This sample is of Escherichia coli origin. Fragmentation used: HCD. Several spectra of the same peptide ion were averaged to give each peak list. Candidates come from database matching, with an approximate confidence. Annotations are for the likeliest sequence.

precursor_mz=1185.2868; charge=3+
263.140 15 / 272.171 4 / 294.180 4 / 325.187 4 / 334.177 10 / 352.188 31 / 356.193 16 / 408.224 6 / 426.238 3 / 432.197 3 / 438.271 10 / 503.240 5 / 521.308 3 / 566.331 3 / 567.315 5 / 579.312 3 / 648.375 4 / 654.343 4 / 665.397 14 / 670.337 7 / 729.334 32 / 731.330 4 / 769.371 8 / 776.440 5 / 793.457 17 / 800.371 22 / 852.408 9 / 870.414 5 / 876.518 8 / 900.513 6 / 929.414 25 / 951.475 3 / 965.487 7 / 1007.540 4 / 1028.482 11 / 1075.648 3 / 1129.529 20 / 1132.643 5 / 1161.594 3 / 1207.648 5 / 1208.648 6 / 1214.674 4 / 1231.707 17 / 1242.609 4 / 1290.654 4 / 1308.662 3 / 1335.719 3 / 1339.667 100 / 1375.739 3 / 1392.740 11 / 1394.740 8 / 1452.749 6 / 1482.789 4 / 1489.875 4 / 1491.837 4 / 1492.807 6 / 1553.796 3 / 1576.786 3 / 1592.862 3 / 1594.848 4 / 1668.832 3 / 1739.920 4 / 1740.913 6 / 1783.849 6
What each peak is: {"272.171": "y(2) +PR", "432.197": "y(3) +C(+57.02)", "503.240": "y(4) +A", "729.334": "y(6) +PE", "800.371": "y(7) +A", "929.414": "y(8) +E", "1028.482": "y(9) +V", "1129.529": "y(10) +T", "1242.609": "y(11) +I", "1339.667": "y(12) +P", "670.337": "y(12)^2", "1452.749": "y(13) +L", "1553.796": "y(14) +T", "1668.832": "y(15) +D", "1783.849": "y(16) +D", "1161.594": "y(22)^2", "356.193": "b(3) +NQL", "566.331": "b(5) +PL", "665.397": "b(6) +V", "648.375": "b(6)-NH3", "1214.674": "b(11)-H2O", "325.187": "PVGA internal", "426.238": "PVGAT internal"}
Sequence: NQLPLVEPEIVPVGATIDDTLPITVEAPEAC(+57.02)PR
Estimated confidence: 99%
Modifications: carbamidomethylation on C31
Intensity explained: 52%
Bond coverage: 18 of 32
Order not fixed by the main ion series: N1-L3, P4-L5, E7-V11, P12-I17, P28-E29, P32-R33